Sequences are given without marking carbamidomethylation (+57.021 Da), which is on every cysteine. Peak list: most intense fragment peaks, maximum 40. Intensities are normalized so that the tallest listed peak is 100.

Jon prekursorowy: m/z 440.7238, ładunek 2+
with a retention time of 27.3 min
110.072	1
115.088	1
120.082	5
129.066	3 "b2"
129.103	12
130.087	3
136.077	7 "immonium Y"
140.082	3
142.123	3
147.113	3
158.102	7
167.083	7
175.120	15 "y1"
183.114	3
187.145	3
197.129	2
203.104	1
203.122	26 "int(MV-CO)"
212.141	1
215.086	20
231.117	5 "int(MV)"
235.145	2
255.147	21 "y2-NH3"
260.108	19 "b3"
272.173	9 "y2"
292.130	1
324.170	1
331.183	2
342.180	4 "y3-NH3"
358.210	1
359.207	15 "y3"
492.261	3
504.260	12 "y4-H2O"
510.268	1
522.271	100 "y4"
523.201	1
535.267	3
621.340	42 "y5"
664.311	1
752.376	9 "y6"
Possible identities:
* GAMVYSPR (99%)
Modified residues: none
Monoisotopic mass: 879.4273 Da
Matched intensity: 75%
Bond coverage: 6 of 7
Protein: Glutathione hydrolase 5 proenzyme (GGT5, P36269)
Protein positions: 412-419
Taxon: Homo sapiens
Measured neutral mass: 879.433 Da

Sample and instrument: The sample is from Homo sapiens. Precursor fragmentation: HCD.